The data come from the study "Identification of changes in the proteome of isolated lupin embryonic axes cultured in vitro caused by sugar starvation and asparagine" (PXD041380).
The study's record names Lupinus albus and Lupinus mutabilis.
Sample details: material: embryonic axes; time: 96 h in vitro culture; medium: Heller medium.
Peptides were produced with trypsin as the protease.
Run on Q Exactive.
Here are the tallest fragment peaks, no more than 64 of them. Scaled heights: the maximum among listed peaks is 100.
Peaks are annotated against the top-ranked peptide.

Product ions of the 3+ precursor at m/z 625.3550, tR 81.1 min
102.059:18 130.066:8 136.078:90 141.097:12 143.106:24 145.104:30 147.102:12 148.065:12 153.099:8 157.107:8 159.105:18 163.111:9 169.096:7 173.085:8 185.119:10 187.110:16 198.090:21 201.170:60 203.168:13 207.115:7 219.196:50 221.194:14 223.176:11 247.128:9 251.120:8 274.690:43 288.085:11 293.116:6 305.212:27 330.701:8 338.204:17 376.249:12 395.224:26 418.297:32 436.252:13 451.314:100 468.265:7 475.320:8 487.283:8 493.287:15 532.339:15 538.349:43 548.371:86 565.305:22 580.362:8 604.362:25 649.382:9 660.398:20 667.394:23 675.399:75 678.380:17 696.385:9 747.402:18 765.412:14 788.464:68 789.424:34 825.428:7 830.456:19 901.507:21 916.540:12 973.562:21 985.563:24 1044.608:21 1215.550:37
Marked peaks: 136.078 is immonium Y, 305.212 is cleaved tag, 418.297 is b1, 451.314 is y1, 532.339 is b2, 538.349 is y2, 649.382 is y3-18, 660.398 is b3, 667.394 is y3, 830.456 is y4, 973.562 is b6, 1044.608 is b7
First choice: (+304.21)-LNQEIAAYESK(+304.21)
Estimated confidence: 99%
Other contenders: none close
Theoretical neutral mass: 1873.0407 Da
Precursor mass error: +1.3 ppm
Matched intensity: 29%
Neutral mass: 1873.043 Da
Residues whose order the peaks leave open: E4-A6